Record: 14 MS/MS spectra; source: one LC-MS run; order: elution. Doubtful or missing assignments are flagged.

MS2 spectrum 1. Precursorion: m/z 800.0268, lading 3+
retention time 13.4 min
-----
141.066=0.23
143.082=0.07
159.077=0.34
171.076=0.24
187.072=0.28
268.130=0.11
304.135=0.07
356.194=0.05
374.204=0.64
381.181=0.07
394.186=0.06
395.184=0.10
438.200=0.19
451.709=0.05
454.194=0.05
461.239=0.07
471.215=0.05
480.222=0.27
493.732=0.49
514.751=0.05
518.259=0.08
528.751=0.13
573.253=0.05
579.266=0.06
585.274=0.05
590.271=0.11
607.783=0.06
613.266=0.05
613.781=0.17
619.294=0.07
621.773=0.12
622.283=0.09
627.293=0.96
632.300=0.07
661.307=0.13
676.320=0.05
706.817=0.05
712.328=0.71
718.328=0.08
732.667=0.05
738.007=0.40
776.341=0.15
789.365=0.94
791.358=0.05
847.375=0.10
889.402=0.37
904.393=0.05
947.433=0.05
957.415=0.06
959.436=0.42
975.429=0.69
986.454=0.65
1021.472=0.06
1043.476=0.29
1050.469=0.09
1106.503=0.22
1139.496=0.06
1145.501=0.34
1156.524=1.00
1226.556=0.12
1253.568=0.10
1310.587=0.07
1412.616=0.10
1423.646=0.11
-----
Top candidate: GEP(+15.99)GPQGHAGAP(+15.99)GPP(+15.99)GPP(+15.99)GSNGSP(+15.99)GGK (likely)
Measured neutral mass: 2397.059 Da
Peak annotations:
374.204  y4
461.239  y5
518.259  y6
632.300  y7
889.402  y10
986.454  y11
493.732  y11++
1043.476  y12
1156.524  y13
1253.568  y14
627.293  y14++
1310.587  y15
1423.646  y16
712.328  y16++
1021.472  y23++
1106.503  y25++
738.007  y25+++
187.072  b2
454.194  b5
776.341  b8
847.375  b9
904.393  b10
975.429  b11
1145.501  b13
573.253  b13++
621.773  b14++
1412.616  b16
706.817  b16++
356.194  y4-H2O
1139.496  y13-NH3
957.415  b11-H2O
613.266  b14-NH3++
159.077  a2
947.433  a11
143.082  P(+15.99)G-CO internal
171.076  P(+15.99)G internal
268.130  P(+15.99)GP internal
394.186  QGHA internal
438.200  P(+15.99)GPP(+15.99)G internal
590.271  P(+15.99)GPQGH internal

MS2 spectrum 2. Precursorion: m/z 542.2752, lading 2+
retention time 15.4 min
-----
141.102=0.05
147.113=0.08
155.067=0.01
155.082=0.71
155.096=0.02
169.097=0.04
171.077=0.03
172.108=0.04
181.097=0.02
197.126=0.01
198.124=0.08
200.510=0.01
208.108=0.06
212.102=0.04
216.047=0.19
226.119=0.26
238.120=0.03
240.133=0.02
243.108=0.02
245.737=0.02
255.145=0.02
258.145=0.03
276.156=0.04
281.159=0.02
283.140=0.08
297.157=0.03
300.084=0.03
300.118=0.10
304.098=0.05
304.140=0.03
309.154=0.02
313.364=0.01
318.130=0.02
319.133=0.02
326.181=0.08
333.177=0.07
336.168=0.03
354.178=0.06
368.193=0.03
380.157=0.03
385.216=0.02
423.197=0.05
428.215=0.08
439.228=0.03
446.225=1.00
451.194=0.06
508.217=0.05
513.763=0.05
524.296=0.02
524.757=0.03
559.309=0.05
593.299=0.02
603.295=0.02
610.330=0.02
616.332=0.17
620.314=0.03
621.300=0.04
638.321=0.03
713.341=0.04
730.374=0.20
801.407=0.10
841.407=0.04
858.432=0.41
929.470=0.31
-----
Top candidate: GPAGANGLP(+15.99)GEK (probable)
Bonds covered: 11 of 11
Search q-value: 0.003
Protein match: Collagen alpha-1(III) chain (COL3A1, P04258)
Species: Bos taurus
Measured neutral mass: 1082.536 Da
Order not shown by the fragments: none
Peak annotations:
147.113  y1
276.156  y2
333.177  y3
446.225  y4
559.309  y5
616.332  y6
730.374  y7
801.407  y8
858.432  y9
929.470  y10
513.763  y11++
155.082  b2
226.119  b3
283.140  b4
354.178  b5
638.321  b8
258.145  y2-H2O
428.215  y4-H2O
713.341  y7-NH3
841.407  y9-NH3
208.108  b3-H2O
336.168  b5-H2O
451.194  b6-NH3
508.217  b7-NH3
620.314  b8-H2O
621.300  b8-NH3
198.124  a3
255.145  a4
326.181  a5
610.330  a8
141.102  PA-CO internal
169.097  PA internal
171.077  P(+15.99)G internal
243.108  GAN internal
297.157  PAGA internal
300.118  P(+15.99)GE internal

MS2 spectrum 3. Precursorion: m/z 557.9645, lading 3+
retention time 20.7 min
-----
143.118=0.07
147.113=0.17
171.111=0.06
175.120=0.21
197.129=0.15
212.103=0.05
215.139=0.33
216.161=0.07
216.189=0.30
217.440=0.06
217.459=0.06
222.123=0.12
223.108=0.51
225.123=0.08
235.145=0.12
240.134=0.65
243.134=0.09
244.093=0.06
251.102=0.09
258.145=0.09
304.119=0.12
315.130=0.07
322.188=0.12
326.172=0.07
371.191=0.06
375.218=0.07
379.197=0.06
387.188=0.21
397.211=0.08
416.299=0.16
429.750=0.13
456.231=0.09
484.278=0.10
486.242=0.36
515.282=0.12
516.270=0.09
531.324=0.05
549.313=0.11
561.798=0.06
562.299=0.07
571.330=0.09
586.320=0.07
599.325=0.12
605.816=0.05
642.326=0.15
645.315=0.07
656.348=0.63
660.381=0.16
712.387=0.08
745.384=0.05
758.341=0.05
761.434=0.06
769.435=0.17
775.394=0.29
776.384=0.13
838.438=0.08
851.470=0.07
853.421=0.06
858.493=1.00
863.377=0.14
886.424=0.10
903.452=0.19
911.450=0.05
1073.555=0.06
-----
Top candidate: (+57.02)-RSGQLGLQDEDLRK (likely)
Measured neutral mass: 1670.872 Da
Peak annotations:
147.113  y1
416.299  y3
531.324  y4
775.394  y6
903.452  y7
1073.555  y9
486.242  b4
599.325  b5
656.348  b6
769.435  b7
379.197  y6-H2O++
886.424  y7-NH3
571.330  a5

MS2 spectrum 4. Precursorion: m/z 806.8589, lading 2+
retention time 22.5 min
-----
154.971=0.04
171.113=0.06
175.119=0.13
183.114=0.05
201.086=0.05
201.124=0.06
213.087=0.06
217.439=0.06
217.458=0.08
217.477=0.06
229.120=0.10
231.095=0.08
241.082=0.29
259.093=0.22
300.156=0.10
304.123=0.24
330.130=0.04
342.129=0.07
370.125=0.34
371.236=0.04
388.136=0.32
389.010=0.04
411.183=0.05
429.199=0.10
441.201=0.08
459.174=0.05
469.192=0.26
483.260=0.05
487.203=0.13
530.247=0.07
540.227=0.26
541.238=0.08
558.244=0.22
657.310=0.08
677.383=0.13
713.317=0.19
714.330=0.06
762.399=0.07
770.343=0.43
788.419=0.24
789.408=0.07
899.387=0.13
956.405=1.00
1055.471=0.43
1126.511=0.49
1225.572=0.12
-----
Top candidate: EEEVAVGEGPGPRGDD (confident)
Bonds covered: 8 of 15
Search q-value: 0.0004
Measured neutral mass: 1611.703 Da
Order not shown by the fragments: P10-D16
Peak annotations:
713.317  y7
770.343  y8
899.387  y9
956.405  y10
1055.471  y11
1126.511  y12
1225.572  y13
259.093  b2
388.136  b3
487.203  b4
558.244  b5
657.310  b6
714.330  b7
541.238  y5-H2O
241.082  b2-H2O
370.125  b3-H2O
469.192  b4-H2O
540.227  b5-H2O
231.095  a2
530.247  a5
171.113  VA internal
201.124  EV-CO internal
229.120  EV internal
300.156  EVA internal
429.199  EEVA internal

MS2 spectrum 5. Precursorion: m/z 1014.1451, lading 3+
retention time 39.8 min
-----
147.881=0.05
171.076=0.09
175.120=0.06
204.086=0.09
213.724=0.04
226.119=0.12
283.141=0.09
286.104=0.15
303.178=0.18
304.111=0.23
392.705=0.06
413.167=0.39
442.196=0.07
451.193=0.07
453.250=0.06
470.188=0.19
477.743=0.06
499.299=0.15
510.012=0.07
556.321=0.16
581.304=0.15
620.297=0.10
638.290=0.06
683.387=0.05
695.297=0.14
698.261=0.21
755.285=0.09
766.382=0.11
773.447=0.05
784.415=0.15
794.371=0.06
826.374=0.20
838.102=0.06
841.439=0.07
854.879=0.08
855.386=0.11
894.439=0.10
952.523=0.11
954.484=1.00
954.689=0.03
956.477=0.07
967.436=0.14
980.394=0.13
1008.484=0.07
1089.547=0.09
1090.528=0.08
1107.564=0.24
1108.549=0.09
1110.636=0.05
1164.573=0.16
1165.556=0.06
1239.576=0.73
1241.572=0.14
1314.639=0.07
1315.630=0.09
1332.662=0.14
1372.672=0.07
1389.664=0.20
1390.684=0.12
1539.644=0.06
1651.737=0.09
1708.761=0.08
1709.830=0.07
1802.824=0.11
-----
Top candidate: GPQGLQGQQGGVGPAGP(+15.99)P(+15.99)GEP(+15.99)GDP(+15.99)GPMGPVGAR (likely)
Measured neutral mass: 3039.413 Da
Peak annotations:
175.120  y1
303.178  y3
499.299  y5
556.321  y6
784.415  y8
392.705  y8++
841.439  y9
954.484  y10
477.743  y10++
1239.576  y13
620.297  y13++
1651.737  y17
826.374  y17++
1708.761  y18
854.879  y18++
967.436  y21++
283.141  b3
453.250  b5
581.304  b6
766.382  b8
894.439  b9
1008.484  b11
1107.564  b12
1164.573  b13
1332.662  b15
1389.664  b16
1089.547  b12-H2O
1090.528  b12-NH3
1314.639  b15-H2O
1315.630  b15-NH3
1372.672  b16-NH3
171.076  GP(+15.99) internal
226.119  PQ internal
286.104  P(+15.99)GD internal
413.167  P(+15.99)P(+15.99)GE internal
470.188  P(+15.99)GEP(+15.99)G internal
855.386  y18++ isotope

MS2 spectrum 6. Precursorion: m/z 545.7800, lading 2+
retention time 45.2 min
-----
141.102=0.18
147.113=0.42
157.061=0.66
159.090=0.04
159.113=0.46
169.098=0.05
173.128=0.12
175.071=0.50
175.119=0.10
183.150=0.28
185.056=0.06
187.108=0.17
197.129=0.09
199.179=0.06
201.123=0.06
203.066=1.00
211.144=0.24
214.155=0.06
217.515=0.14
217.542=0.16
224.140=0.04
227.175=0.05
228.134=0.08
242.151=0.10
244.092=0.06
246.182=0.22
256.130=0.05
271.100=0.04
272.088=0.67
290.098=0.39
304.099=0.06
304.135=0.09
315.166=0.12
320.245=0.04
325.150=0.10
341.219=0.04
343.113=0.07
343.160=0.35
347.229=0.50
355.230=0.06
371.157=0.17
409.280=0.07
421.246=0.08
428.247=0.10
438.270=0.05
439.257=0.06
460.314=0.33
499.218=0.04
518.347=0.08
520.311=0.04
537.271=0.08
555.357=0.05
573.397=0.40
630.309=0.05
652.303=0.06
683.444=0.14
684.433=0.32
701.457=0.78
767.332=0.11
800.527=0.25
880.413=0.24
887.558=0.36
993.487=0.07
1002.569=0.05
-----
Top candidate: PLLDDSQFR (probable)
Bonds covered: 6 of 8
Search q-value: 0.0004
Protein match: Carnitine O-palmitoyltransferase 2, mitochondrial (CPT2, Q2KJB7)
Species: Bos taurus
Measured neutral mass: 1089.545 Da
Order not shown by the fragments: S6-F8
Peak annotations:
175.119  y1
537.271  y4
652.303  y5
767.332  y6
880.413  y7
993.487  y8
211.144  b2
439.257  b4
421.246  b4-H2O
183.150  a2

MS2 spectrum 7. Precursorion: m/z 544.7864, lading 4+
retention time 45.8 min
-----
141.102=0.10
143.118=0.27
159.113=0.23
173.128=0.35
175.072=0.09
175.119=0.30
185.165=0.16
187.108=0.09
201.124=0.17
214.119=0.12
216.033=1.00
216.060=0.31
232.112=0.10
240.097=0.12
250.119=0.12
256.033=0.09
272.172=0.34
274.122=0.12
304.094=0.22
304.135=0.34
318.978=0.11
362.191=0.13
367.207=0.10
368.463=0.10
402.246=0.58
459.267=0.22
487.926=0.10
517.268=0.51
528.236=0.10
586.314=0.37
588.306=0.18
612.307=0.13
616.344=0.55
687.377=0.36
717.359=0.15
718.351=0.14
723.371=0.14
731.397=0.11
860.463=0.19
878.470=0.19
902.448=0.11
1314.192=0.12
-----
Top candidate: RINMAHLC(+57.02)VIGSHAVN(+0.98)GVAR (probable)
Bonds covered: 7 of 19
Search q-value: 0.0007
Protein match: Glycogen phosphorylase, brain form (PYGB, Q3B7M9)
Species: Bos taurus
Measured neutral mass: 2175.116 Da
Order not shown by the fragments: R1-A5, L7-H13, G17-A19
Peak annotations:
175.119  y1
402.246  y4
517.268  y5
616.344  y6
687.377  y7
586.314  b5
723.371  b6
362.191  b6++
367.207  b3-NH3

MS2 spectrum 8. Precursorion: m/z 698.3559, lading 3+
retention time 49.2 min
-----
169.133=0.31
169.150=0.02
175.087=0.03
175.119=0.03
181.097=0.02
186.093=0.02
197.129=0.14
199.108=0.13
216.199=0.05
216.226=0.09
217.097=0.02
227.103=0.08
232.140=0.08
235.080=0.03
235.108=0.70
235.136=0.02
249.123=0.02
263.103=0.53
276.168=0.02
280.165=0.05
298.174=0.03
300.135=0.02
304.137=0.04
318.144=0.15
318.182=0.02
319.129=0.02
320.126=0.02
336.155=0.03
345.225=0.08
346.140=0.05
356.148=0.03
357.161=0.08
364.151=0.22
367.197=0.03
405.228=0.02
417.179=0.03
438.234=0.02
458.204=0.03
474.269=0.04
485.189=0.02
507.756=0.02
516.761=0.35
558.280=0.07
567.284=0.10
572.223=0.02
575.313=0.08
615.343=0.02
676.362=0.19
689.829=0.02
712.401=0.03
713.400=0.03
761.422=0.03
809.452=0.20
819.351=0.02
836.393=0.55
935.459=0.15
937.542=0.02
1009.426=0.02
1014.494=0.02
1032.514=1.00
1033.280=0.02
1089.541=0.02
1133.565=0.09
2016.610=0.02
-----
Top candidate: PEEESPPTAAFKPPPSLGNK (probable)
Bonds covered: 9 of 19
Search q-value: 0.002
Protein match: Chromogranin-A (CHGA, P05059)
Species: Bos taurus
Measured neutral mass: 2092.046 Da
Order not shown by the fragments: P1-E2, P6-F11, P15-L17, G18-K20
Peak annotations:
318.182  y3
615.343  y6
712.401  y7
809.452  y8
405.228  y8++
937.542  y9
761.422  y15++
227.103  b2
356.148  b3
485.189  b4
572.223  b5
199.108  a2

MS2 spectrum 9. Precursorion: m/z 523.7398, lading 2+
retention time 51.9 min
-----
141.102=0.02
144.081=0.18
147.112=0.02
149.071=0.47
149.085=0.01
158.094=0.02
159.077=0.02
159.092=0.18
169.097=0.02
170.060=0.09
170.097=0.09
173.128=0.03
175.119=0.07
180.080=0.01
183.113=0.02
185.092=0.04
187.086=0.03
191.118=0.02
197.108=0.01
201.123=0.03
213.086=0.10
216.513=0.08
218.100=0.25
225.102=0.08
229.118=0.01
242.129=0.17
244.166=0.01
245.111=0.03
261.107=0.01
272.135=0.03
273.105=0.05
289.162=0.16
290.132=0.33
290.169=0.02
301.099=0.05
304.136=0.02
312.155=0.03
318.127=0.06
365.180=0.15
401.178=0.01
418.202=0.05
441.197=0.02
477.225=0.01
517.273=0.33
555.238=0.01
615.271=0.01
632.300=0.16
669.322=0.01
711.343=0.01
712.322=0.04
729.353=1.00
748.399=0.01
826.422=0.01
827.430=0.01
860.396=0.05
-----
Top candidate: WMPDVENR (confident)
Bonds covered: 7 of 7
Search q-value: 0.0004
Protein match: Secretogranin-2 (SCG2, P20616)
Species: Bos taurus
Measured neutral mass: 1045.465 Da
Order not shown by the fragments: none
Peak annotations:
175.119  y1
289.162  y2
418.202  y3
517.273  y4
632.300  y5
729.353  y6
365.180  y6++
860.396  y7
318.127  b2
158.094  y1-NH3
272.135  y2-NH3
401.178  y3-NH3
615.271  y5-NH3
711.343  y6-H2O
712.322  y6-NH3
290.132  a2
185.092  PD-CO internal
201.123  VE-CO internal
213.086  PD internal
229.118  VE internal
312.155  PDV internal
441.197  PDVE internal
555.238  PDVEN internal
159.092  immonium W

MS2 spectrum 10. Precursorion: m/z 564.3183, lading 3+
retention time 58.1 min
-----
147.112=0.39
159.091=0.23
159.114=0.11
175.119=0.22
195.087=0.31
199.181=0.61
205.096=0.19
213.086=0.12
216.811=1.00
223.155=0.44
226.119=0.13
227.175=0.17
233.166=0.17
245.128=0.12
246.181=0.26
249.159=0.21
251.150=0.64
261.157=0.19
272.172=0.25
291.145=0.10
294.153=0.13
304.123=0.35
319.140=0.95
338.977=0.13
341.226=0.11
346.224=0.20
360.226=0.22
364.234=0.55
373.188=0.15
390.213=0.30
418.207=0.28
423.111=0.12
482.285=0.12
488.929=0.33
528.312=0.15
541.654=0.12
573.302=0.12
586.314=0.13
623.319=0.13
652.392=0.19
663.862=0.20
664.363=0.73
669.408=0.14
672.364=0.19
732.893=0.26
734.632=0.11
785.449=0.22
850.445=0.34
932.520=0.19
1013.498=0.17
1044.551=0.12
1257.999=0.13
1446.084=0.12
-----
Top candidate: LLHGVMEQ(+0.98)LGIARPR (likely)
Measured neutral mass: 1689.933 Da
Peak annotations:
175.119  y1
272.172  y2
669.408  y6
586.314  y10++
664.363  y12++
732.893  y13++
488.929  y13+++
227.175  b2
364.234  b3
482.285  y4-NH3
652.392  y6-NH3
346.224  b3-H2O
199.181  a2
294.153  HGV internal
341.226  IAR internal

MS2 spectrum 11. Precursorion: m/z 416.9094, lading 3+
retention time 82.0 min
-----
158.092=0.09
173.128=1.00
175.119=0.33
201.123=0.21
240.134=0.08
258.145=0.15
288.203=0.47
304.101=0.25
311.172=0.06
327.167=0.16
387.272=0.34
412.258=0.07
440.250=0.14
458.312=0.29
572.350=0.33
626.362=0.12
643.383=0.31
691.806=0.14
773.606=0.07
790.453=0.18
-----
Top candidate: SLSGLFANAVLR selected as M+1 (confident)
Bonds covered: 8 of 11
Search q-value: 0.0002
Measured neutral mass: 1247.706 Da (M+1 peak)
Order not shown by the fragments: S1-L2, S3-L5
Peak annotations:
175.119  y1
288.203  y2
387.272  y3
458.312  y4
572.350  y5
643.383  y6
790.453  y7
201.123  b2
158.092  y1-NH3
626.362  y6-NH3
327.167  b4-H2O
440.250  b5-H2O
173.128  a2
240.134  LSG-H2O internal
258.145  LSG internal

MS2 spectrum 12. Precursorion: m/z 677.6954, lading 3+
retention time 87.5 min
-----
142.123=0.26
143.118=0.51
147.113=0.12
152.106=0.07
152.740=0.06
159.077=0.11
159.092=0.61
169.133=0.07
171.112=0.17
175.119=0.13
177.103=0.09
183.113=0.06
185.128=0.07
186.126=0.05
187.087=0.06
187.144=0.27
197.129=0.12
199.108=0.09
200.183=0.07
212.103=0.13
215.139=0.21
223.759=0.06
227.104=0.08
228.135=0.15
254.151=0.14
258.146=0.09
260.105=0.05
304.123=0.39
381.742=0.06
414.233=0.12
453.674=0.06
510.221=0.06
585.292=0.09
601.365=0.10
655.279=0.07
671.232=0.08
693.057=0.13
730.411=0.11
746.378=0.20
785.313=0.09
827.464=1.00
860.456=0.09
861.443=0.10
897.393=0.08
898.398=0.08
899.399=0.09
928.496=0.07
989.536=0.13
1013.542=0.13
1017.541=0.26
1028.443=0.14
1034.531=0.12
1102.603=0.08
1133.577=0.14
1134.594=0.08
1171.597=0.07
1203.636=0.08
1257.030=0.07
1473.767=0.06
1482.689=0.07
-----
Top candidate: YRESPLISAWPEELIAR selected as M+1 (probable)
Bonds covered: 7 of 16
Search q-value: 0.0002
Protein match: GDH/6PGL endoplasmic bifunctional protein (SPSB1, A0AAA9SPV0)
Species: Bos taurus
Measured neutral mass: 2030.064 Da (M+1 peak)
Order not shown by the fragments: Y1-L6, S8-A9, E13-A16
Peak annotations:
175.119  y1
601.365  y5
730.411  y6
827.464  y7
414.233  y7++
1013.542  y8
1171.597  y10
746.378  b6
1017.541  b9
1203.636  b10
928.496  b16++
159.092  immonium W

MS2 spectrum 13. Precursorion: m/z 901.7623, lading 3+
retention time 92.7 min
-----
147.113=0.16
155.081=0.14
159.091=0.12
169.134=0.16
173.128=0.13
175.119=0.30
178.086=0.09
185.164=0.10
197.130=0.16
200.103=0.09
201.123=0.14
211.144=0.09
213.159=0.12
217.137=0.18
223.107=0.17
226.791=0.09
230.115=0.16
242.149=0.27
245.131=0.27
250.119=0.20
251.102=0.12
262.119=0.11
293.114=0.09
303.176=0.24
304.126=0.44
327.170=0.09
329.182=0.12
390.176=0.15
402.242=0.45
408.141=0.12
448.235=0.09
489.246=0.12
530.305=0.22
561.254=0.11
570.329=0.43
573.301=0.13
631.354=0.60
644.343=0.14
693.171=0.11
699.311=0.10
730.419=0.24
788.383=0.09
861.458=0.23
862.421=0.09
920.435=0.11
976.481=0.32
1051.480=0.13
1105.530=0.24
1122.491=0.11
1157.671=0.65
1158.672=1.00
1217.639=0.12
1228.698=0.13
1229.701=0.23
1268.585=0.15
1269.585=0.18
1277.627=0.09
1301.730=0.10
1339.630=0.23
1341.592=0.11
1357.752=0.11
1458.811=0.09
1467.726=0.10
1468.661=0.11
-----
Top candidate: FNQVSSQQMAIQAYEDMVTQVQR selected as M+2 (probable)
Bonds covered: 14 of 22
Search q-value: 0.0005
Protein match: Ferroptosis suppressor protein 1 (AIFM2, A5PJM4)
Species: Bos taurus
Measured neutral mass: 2702.265 Da (M+2 peak)
Order not shown by the fragments: F1-N2, S5-Q12
Peak annotations:
175.119  y1
303.176  y2
402.242  y3
530.305  y4
631.354  y5
730.419  y6
861.458  y7
976.481  y8
1105.530  y9
1268.585  y10
1339.630  y11
262.119  b2
390.176  b3
489.246  b4
329.182  VTQ internal
408.141  YED internal
1269.585  y10 isotope

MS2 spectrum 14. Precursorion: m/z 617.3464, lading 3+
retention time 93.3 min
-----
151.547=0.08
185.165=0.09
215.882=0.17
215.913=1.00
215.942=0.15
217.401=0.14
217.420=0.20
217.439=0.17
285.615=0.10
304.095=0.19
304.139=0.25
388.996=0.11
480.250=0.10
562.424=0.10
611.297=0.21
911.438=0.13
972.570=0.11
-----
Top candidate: KLGNNALLLNSVMSAFR selected as M+2 (possible)
Measured neutral mass: 1849.017 Da (M+2 peak)
Peak annotations:
480.250  y4
611.297  y5
911.438  y8

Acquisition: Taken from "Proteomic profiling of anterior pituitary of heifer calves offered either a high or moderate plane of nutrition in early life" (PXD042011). Species of origin: Bos taurus. Frozen pituitary tissue was bead-homogenised and the protein extracted, then digested with the PreOmics iST kit. Label-free LC-MS/MS used an M-Class UPLC coupled to a Q Exactive HF-X in random order. Proteins were quantified with MaxQuant. Digestion enzyme: trypsin. Fragmentation = HCD.